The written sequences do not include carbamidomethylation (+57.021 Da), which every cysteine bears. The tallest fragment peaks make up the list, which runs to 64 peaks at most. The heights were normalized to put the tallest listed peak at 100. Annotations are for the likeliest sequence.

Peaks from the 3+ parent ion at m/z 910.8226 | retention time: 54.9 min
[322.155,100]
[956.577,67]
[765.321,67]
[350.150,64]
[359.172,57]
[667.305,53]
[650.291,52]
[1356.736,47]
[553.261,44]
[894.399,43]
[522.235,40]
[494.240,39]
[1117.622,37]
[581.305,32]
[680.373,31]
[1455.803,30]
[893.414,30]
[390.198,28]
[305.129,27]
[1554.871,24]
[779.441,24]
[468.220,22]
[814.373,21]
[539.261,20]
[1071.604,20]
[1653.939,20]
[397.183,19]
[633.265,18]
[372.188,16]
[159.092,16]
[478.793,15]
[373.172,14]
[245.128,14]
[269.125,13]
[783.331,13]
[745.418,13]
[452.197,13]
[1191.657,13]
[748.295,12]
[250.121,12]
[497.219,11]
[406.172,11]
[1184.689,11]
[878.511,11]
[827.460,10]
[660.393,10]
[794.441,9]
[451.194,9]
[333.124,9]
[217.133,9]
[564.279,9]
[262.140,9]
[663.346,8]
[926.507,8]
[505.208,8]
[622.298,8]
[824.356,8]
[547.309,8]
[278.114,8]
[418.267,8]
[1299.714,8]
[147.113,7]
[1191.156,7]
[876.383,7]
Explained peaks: 147.113 (y1) | 159.092 (immonium W) | 217.133 (internal-FP-CO) | 245.128 (internal-FP) | 269.125 (internal-PGN) | 322.155 (a2) | 350.150 (b2) | 397.183 (internal-PGNQ) | 418.267 (y4) | 468.220 (internal-PGNQA) | 478.793 (y9++) | 497.219 (b3) | 547.309 (y5) | 581.305 (internal-PGNQAI) | 660.393 (y6) | 745.418 (y22+++) | 794.441 (y23+++) | 956.577 (y9) | 1071.604 (y10) | 1117.622 (y22++) | 1184.689 (y11) | 1191.156 (y23++) | 1191.657 (y23++ 13C) | 1299.714 (y12) | 1356.736 (y13) | 1455.803 (y14) | 1554.871 (y15) | 1653.939 (y16)
Best candidate: WYFPGNQAIVVVGDIDPAKIEASIK [0.99]
Modified residues: none
Formula: C128H196N30O36
Precursor mass error: +1.1 ppm
Share of listed intensity explained: 45%
Order not fixed by the main ion series: W1-Y2, P4-I9, P17-K19, A22-I24

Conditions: In terms of species, the sample is from Prevotella intermedia ATCC 25611 = DSM 20706. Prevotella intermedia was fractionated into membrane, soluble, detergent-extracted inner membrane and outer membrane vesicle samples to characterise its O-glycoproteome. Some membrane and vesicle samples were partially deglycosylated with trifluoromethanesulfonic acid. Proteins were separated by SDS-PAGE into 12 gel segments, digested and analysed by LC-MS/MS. Conditions of this sample: strain: ATCC 25611. Enzyme: trypsin. Source instrument: Orbitrap Fusion Lumos.